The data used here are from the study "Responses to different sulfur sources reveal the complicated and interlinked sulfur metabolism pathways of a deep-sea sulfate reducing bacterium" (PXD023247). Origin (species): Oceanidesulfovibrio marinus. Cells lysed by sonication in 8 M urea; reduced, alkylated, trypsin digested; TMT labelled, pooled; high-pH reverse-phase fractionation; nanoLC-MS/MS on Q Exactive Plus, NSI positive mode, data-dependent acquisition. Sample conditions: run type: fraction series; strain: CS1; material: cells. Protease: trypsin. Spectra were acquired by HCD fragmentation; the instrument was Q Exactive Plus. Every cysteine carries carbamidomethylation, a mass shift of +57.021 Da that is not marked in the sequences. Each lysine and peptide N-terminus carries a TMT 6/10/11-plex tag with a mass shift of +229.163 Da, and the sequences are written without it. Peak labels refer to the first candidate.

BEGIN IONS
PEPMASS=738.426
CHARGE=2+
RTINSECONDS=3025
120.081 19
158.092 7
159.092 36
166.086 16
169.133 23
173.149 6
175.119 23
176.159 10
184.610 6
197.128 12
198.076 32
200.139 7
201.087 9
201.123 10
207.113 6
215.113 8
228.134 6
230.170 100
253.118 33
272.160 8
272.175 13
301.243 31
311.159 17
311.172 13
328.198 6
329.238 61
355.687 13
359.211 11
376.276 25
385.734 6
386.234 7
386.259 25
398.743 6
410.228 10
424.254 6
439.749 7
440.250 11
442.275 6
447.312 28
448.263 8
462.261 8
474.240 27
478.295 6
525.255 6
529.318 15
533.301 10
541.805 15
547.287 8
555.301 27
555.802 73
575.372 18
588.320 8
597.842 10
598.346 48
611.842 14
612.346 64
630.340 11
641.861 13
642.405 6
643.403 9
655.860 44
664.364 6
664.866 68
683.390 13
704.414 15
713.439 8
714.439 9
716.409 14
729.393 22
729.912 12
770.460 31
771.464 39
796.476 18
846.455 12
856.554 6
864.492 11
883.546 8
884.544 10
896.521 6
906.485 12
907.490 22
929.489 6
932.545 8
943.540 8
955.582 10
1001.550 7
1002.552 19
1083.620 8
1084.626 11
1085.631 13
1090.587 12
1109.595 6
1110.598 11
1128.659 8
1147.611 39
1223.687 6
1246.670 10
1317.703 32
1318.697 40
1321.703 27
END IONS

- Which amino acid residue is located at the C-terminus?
  Arginine [R].

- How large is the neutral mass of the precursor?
  1474.837 Da, i.e. (m/z − 1.00728) × 2.

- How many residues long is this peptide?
  It contains 12 residues.

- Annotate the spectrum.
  {"y(1) +R": 175.119, "y(5)": 533.301, "y(8) +ALF": 864.492, "y(10) +PE": 1090.587, "y(11) +G": 1147.611, "b(1) +V": 329.238, "b(2) +G": 386.259, "b(5) +PEA": 683.390, "b(6) +L": 796.476, "b(7) +F": 943.540, "y(1)-NH3": 158.092, "y(2)-NH3": 215.113, "y(3)-NH3": 328.198, "a(1)": 301.243, "precursor-NH3(2+)": 729.912, "internal TLG": 272.160, "F immonium": 120.081, "tag ion": 230.170}

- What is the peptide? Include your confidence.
  VGPEALFSTLGR - 99%

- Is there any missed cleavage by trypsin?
  Count: 0.

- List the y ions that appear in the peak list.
  y1, y5, y8, y10 and y11.

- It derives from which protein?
  Periplasmic [NiFe] hydrogenase large subunit (DQK91_07035, A0A6P1ZIP9), residues 402 to 413.